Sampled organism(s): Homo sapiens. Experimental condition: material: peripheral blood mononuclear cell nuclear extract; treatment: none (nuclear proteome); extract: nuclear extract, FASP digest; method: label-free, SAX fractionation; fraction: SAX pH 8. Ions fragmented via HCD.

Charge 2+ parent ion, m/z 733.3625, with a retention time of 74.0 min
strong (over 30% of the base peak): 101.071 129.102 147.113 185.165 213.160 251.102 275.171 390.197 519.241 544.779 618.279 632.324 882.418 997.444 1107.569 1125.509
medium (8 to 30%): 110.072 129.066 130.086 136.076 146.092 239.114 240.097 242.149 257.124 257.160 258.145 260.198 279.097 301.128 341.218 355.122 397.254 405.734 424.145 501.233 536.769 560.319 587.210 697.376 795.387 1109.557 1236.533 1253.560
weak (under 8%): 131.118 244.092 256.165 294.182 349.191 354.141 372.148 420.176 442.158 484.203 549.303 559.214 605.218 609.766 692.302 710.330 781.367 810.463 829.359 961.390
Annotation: y1 +K (147.11), y2 +Q (275.17), y3 +D (390.20), y4 +E (519.24), y5 +I (632.32), y6 +Y (795.39), y7 +S (882.42), y8 +D (997.44), y9 +Q (1125.51), y10 +Q (1253.56), b2 +VL (213.16), b3 +Q (341.22), y1-H2O (129.10), y1-NH3 (130.09), y2-H2O (257.16), y2-NH3 (258.15), y4-H2O (501.23), y10-NH3 (1236.53), y10-H2O++ (618.28), a2 (185.17), internal LQ (242.15), internal QD (244.09), internal SY (251.10), internal QQ (257.12), internal QQD (372.15), imm(Q) (101.07), imm(Y) (136.08)
Putative peptide: VLQQDSYIEDQK 99%
Modified residues: none
Theoretical neutral mass: 1464.7096 Da
Backbone bonds with an ion: 10 of 11
Species: Homo sapiens
Precursor neutral mass: 1464.710 Da
Order not fixed by the main ion series: V1-L2